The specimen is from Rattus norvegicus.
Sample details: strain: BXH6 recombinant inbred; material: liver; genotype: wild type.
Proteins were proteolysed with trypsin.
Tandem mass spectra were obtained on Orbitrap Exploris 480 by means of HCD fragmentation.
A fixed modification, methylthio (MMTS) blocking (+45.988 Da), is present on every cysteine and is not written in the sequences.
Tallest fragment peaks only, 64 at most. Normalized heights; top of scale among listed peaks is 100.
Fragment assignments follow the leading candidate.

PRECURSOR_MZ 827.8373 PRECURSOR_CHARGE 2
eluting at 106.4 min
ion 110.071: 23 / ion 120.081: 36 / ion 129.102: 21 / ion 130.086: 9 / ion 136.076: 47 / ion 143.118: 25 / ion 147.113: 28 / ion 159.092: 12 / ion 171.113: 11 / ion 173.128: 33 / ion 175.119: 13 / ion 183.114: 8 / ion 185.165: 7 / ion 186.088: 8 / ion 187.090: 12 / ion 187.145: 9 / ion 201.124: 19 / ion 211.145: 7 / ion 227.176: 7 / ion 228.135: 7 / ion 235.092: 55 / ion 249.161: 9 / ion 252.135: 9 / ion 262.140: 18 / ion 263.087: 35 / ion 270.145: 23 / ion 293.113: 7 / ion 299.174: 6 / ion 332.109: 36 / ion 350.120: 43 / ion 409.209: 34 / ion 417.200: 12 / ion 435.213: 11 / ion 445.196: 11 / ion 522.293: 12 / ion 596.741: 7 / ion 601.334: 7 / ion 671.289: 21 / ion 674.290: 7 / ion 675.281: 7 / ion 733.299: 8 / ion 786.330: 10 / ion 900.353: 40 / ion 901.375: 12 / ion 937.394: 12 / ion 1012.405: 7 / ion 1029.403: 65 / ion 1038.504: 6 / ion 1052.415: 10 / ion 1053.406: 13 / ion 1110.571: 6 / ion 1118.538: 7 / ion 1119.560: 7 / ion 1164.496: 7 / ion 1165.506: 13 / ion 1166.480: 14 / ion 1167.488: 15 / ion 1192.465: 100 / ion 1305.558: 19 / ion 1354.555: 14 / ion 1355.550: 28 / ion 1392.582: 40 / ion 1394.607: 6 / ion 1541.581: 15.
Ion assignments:
mz,ion
147.11,y1
262.14,y2
409.21,y3
522.29,y4
671.29,y5
900.35,y7
1029.40,y8
1192.47,y9
596.74,y9^2+
1305.56,y10
1392.58,y11
1541.58,y12
263.09,b2
350.12,b3
129.10,y1-18
130.09,y1-17
332.11,b3-18
445.20,b4-18
235.09,a2
173.13,internal SL-28
183.11,internal SL-18
201.12,internal SL
293.11,internal YE
120.08,imm F
136.08,imm Y
What it could be:
- LCSLYENDCIFDK [99%]
Modified residues: only the fixed ones; Chemical formula: C70H107N15O23S4; Calculated mass: 1653.6547 Da; Precursor error: +3.2 ppm; Backbone bonds with an ion: 11 of 12; Measured neutral mass: 1653.660 Da; Order taken from the database: N7-D8